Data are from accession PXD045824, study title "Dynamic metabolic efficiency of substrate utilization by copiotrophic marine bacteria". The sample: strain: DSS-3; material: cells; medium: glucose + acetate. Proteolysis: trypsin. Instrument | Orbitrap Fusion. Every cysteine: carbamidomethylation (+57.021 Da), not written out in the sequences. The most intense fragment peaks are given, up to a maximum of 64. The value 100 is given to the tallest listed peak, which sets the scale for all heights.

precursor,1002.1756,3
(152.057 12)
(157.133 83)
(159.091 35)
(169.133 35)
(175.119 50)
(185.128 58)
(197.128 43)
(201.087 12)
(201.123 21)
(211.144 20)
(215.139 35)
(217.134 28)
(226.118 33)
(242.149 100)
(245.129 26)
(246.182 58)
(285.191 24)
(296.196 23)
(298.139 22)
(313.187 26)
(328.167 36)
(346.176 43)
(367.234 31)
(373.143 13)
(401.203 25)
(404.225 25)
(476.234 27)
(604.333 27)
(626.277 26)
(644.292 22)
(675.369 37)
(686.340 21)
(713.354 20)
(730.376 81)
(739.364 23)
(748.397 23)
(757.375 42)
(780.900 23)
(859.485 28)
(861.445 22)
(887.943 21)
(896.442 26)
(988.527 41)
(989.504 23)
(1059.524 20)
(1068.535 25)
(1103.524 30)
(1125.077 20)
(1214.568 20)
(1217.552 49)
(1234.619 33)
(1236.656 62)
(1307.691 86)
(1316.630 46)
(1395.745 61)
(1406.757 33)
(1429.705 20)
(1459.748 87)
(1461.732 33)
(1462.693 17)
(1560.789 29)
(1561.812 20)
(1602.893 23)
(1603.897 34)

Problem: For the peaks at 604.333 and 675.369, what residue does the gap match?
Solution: The spacing of 71.036 matches alanine (A), whose residue mass is 71.037.

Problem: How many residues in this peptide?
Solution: The peptide is 28 residues long.

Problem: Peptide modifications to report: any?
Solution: The answer is yes: oxidation on M18.

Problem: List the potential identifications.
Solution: ALGAEDSLIQFEGLTPQM[Oxidation]VEALAKDDVK (confidence 0.99)

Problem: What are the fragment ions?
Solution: 157.133 a2+; 185.128 b2+; 197.128 LT-H2O internal; 201.087 AE internal; 201.123 SL internal; 215.139 LT internal; 226.118 PQ internal; 242.149 b3+; 246.182 y2+; 285.191 a4+; 313.187 b4+; 401.203 EGLT internal; 476.234 y4+; 604.333 y5+; 626.277 b7-H2O+; 644.292 b7+; 675.369 y6+; 730.376 y13++; 739.364 b8-H2O+; 757.375 b8+; 780.900 y14++; 859.485 y8+; 988.527 y9+; 1059.524 y19-NH3++; 1234.619 y11+; 1395.745 y13-CH4SO+; 1429.705 b27++; 1459.748 y13+; 1560.789 y14+